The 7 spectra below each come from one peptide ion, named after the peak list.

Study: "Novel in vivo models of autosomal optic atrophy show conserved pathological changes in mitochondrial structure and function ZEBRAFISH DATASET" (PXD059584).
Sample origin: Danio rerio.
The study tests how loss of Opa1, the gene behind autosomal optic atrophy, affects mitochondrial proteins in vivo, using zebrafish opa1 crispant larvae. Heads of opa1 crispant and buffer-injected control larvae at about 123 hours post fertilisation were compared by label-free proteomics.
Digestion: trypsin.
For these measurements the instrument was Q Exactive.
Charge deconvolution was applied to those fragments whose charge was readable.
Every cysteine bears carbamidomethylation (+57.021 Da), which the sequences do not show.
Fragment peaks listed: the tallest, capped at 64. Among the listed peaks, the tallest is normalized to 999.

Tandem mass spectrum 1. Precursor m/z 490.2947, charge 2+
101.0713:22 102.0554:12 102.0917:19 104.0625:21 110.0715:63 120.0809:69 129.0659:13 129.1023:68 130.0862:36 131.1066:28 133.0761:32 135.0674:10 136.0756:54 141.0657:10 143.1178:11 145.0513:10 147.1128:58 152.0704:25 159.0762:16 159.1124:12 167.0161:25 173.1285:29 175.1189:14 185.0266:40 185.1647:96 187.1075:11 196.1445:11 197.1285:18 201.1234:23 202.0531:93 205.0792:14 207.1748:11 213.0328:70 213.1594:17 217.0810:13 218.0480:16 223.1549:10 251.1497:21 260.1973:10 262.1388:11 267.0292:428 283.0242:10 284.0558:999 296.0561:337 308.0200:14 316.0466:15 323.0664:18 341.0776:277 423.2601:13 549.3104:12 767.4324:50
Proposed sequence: LVGSTVYLK (0.90)
PTMs: none; Cleavages seen: 4 of 8; Species: Danio rerio; Neutral mass: 978.575 Da
Ions assigned: 129.1023 is y1-H2O+; 130.0862 is y1-NH3+; 136.0756 is imm(Y); 147.1128 is y1+; 185.1647 is a2+; 213.1594 is b2+; 260.1973 is y2+; 423.2601 is y3+; 767.4324 is y7+

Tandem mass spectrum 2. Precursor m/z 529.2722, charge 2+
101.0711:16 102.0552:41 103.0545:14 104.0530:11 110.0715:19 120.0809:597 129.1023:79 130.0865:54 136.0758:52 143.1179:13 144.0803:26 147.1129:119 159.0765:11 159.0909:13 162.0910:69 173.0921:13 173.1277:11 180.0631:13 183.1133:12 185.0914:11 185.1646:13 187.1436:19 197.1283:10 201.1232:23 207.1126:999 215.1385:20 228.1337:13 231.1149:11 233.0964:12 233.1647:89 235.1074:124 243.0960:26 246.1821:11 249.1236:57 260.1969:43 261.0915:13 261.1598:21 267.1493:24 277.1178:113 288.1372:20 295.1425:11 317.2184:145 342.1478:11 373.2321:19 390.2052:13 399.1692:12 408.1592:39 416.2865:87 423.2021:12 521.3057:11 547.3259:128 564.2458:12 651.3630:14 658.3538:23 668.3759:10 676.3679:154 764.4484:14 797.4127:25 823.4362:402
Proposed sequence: SFFEMVGLK (0.99)
PTMs: none; Cleavages seen: 7 of 8; Species: Danio rerio; Neutral mass: 1056.530 Da
Ions assigned: 102.0552 is imm(E); 104.0530 is imm(M); 120.0809 is imm(F); 129.1023 is y1-H2O+; 130.0865 is y1-NH3+; 147.1129 is y1+; 207.1126 is a2+; 231.1149 is internal MV; 233.0964 is internal EM-CO; 235.1074 is b2+; 249.1236 is internal FE-CO; 260.1969 is y2+; 261.0915 is internal EM; 267.1493 is internal FF-CO; 277.1178 is internal FE; 288.1372 is internal MVG; 295.1425 is internal FF; 317.2184 is y3+; 408.1592 is internal FEM; 416.2865 is y4+; 547.3259 is y5+; 658.3538 is y6-H2O+; 676.3679 is y6+; 823.4362 is y7+

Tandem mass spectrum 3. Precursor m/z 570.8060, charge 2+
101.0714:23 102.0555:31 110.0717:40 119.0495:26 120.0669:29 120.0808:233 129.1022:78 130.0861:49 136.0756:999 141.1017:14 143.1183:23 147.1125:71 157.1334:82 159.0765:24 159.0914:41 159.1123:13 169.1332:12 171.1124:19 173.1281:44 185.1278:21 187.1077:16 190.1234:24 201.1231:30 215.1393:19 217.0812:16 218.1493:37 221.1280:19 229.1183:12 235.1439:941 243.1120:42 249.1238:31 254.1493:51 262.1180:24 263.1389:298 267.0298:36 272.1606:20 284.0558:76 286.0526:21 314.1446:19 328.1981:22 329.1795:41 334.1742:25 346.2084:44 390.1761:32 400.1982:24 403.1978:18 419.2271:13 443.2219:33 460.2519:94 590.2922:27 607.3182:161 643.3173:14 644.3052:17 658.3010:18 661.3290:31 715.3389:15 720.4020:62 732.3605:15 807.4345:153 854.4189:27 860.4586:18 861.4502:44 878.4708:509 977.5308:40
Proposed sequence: YVASLFNQAK (0.99)
PTMs: none; Cleavages seen: 9 of 9; Species: Danio rerio; Neutral mass: 1139.597 Da
Ions assigned: 101.0714 is imm(Q); 120.0808 is imm(F); 129.1022 is y1-H2O+; 130.0861 is y1-NH3+; 136.0756 is imm(Y); 143.1183 is internal VA-CO; 147.1125 is y1+; 159.0765 is internal AS; 171.1124 is internal VA; 201.1231 is y2-NH3+; 218.1493 is y2+; 235.1439 is a2+; 254.1493 is internal ASL-H2O; 262.1180 is internal FN; 263.1389 is b2+; 272.1606 is internal ASL; 314.1446 is internal NQA; 328.1981 is y3-H2O+; 329.1795 is y3-NH3+; 334.1742 is b3+; 346.2084 is y3+; 390.1761 is internal FNQ; 403.1978 is b4-H2O+; 419.2271 is internal ASLF; 443.2219 is y4-NH3+; 460.2519 is y4+; 590.2922 is y5-NH3+; 607.3182 is y5+; 720.4020 is y6+; 807.4345 is y7+; 860.4586 is y8-H2O+; 861.4502 is y8-NH3+; 878.4708 is y8+; 977.5308 is y9+

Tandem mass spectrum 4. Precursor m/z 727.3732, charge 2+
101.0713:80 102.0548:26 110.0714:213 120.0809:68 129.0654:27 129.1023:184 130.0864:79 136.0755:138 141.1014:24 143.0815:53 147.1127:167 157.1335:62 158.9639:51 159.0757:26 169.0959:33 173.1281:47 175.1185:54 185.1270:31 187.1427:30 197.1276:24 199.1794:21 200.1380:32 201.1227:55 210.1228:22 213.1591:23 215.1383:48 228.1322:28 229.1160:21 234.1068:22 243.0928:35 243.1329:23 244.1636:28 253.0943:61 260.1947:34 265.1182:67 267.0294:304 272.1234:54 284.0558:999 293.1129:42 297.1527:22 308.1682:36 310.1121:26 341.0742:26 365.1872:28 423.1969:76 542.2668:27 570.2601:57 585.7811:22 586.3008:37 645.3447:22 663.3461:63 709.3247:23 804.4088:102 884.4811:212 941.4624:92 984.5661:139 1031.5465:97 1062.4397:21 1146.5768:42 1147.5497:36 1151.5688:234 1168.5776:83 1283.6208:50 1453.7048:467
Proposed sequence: LGHDFPETPVSVR (0.90)
PTMs: none; Cleavages seen: 5 of 12; Species: Danio rerio; Neutral mass: 1452.732 Da
Ions assigned: 102.0548 is imm(E); 110.0714 is imm(H); 120.0809 is imm(F); 175.1185 is y1+; 308.1682 is b3+; 423.1969 is b4+; 542.2668 is a5+; 570.2601 is b5+; 884.4811 is y8+; 1031.5465 is y9+; 1146.5768 is y10+; 1283.6208 is y11+

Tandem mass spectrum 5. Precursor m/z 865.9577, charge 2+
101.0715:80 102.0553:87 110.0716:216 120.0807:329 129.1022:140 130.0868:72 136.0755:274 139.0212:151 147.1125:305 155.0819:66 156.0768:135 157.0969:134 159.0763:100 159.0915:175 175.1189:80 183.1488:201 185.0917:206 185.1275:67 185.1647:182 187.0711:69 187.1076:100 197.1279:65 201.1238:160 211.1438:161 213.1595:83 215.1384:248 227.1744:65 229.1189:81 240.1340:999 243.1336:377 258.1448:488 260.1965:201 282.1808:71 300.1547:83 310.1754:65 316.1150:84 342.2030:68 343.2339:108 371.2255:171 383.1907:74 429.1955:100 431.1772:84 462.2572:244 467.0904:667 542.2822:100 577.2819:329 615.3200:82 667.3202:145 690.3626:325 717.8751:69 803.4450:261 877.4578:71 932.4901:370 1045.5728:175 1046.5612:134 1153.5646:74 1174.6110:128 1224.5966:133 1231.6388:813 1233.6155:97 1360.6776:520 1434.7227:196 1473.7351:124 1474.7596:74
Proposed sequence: ASVLEGELEIIDSDIK (0.99)
PTMs: none; Cleavages seen: 13 of 15; Species: Danio rerio; Neutral mass: 1729.901 Da
Ions assigned: 102.0553 is imm(E); 129.1022 is y1-H2O+; 130.0868 is y1-NH3+; 147.1125 is y1+; 159.0763 is b2+; 185.1647 is internal VL-CO; 187.0711 is internal EG; 187.1076 is internal SV; 201.1238 is internal ID-CO; 213.1595 is internal VL; 215.1384 is internal LE-CO; 227.1744 is internal II; 229.1189 is internal ID; 240.1340 is b3-H2O+; 243.1336 is internal LE; 258.1448 is b3+; 260.1965 is y2+; 300.1547 is internal LEG; 316.1150 is internal EGE; 342.2030 is internal VLE; 343.2339 is a4+; 371.2255 is b4+; 429.1955 is internal LEGE; 431.1772 is internal IDSD; 462.2572 is y4+; 577.2819 is y5+; 690.3626 is y6+; 803.4450 is y7+; 932.4901 is y8+; 1045.5728 is y9+; 1174.6110 is y10+; 1231.6388 is y11+; 1360.6776 is y12+

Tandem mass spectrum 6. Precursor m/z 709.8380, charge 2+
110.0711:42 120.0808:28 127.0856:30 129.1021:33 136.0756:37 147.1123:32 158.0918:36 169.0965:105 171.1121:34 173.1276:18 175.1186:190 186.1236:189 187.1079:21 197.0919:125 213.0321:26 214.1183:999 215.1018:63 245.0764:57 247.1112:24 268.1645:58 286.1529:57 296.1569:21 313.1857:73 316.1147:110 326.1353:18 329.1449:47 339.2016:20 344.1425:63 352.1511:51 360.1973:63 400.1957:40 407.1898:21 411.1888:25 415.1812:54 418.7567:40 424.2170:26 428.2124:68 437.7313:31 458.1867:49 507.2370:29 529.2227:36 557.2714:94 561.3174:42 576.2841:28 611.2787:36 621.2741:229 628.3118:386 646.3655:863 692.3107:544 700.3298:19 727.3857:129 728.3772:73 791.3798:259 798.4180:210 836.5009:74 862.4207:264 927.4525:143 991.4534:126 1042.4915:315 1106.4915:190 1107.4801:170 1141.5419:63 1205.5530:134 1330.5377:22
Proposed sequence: VNVDEAVANM[Oxidation]GQR (0.99)
PTMs: oxidation on M10; Cleavages seen: 10 of 12; Species: Danio rerio; Neutral mass: 1417.661 Da
Ions assigned: 158.0918 is y1-NH3+; 171.1121 is internal AV; 175.1186 is y1+; 186.1236 is a2+; 187.1079 is internal VD-CO; 197.0919 is b2-NH3+; 214.1183 is b2+; 215.1018 is internal VD; 245.0764 is internal DE; 286.1529 is y2-NH3+; 296.1569 is b3-NH3+; 313.1857 is b3+; 316.1147 is internal DEA; 326.1353 is internal VDE-H2O; 329.1449 is internal NVD; 344.1425 is internal VDE; 360.1973 is y3+; 411.1888 is b4-NH3+; 415.1812 is internal VDEA; 428.2124 is b4+; 458.1867 is internal NVDE; 507.2370 is y4+; 621.2741 is y5+; 628.3118 is y6-CH4SO+; 692.3107 is y6+; 727.3857 is y7-CH4SO+; 791.3798 is y7+; 798.4180 is y8-CH4SO+; 862.4207 is y8+; 991.4534 is y9+; 1042.4915 is y10-CH4SO+; 1106.4915 is y10+; 1205.5530 is y11+

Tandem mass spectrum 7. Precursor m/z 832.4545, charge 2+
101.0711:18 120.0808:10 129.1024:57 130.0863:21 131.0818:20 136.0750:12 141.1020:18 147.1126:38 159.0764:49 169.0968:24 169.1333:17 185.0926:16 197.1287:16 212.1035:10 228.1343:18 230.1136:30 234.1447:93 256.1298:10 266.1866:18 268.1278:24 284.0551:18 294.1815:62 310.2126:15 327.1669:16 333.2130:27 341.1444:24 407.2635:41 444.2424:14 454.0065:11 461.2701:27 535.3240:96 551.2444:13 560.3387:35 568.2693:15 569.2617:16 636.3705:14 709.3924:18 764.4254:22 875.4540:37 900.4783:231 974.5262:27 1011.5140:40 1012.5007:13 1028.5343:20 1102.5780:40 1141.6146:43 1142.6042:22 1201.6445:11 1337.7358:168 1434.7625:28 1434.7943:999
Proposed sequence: SAAPPVLQPQDVQVSK (0.99)
PTMs: none; Cleavages seen: 11 of 15; Species: Danio rerio; Neutral mass: 1662.894 Da
Ions assigned: 101.0711 is imm(Q); 129.1024 is y1-H2O+; 130.0863 is y1-NH3+; 131.0818 is a2+; 141.1020 is internal AP-CO; 147.1126 is y1+; 159.0764 is b2+; 169.0968 is internal AP; 169.1333 is internal PV-CO; 197.1287 is internal PV; 212.1035 is b3-H2O+; 228.1343 is internal VQ; 230.1136 is b3+; 234.1447 is y2+; 294.1815 is internal PPV; 310.2126 is internal PVL; 327.1669 is b4+; 333.2130 is y3+; 341.1444 is internal PQD; 407.2635 is internal PPVL; 444.2424 is y4-NH3+; 461.2701 is y4+; 535.3240 is internal PPVLQ; 560.3387 is y5+; 568.2693 is internal PQDVQ; 636.3705 is b7+; 709.3924 is y13-NH3++; 764.4254 is b8+; 900.4783 is y8+; 1011.5140 is y9-NH3+; 1028.5343 is y9+; 1141.6146 is y10+; 1337.7358 is y12+; 1434.7943 is y13+